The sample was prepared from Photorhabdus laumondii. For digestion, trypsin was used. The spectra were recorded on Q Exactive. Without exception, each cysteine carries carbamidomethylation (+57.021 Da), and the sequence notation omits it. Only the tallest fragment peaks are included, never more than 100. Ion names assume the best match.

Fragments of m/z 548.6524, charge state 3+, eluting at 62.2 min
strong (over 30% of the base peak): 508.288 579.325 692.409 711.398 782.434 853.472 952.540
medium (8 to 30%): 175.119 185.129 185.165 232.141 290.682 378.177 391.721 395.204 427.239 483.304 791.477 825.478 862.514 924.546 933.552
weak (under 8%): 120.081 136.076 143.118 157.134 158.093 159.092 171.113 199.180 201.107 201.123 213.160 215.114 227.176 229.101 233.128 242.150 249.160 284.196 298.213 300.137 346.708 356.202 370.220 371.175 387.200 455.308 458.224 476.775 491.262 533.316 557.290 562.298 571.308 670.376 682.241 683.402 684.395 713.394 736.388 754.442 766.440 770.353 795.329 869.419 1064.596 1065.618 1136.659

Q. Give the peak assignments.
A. b2-NH3²⁺ 120.081, immonium Y 136.076, int AV-CO 143.118, int IA-CO 157.134, y1-NH3 158.093, int AV 171.113, y1 175.119, int IA 185.129, int VI-CO 185.165, int PM-CO 201.107, int VI 213.160, y2-NH3 215.114, int PM 229.101, y2 232.141, int AAV 242.150, int AVI 284.196, b5²⁺ 290.682, int IAI 298.213, int PMA 300.137, y6²⁺ 346.708, b6²⁺ 356.202, b3 370.220, int PMAA 371.175, y3-NH3 378.177, b7²⁺ 391.721, y3 395.204, b8²⁺ 427.239, a4 455.308, b9²⁺ 476.775, b4 483.304, y4-NH3 491.262, y4 508.288, b10²⁺ 533.316, y5-NH3 562.298, y5 579.325, a6 683.402, a6+i 684.395, y6 692.409, b6 711.398, a7 754.442, b7 782.434, y7 791.477, a8 825.478, b8 853.472, y8 862.514, a9 924.546, y9 933.552, b9 952.540, y10 1064.596, b10 1065.618, b11 1136.659

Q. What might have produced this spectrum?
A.
- RVNIPMAAVIAIYGR: very strong, 99%

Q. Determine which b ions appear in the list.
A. b3, b4, b5, b6, b7, b8, b9, b10 and b11.

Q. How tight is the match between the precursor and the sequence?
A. Theory gives m/z 548.6520; the error is then +0.8 ppm.

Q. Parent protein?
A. Stringent starvation protein B (sspB, A0A6L9JLH4), residues 82 to 96.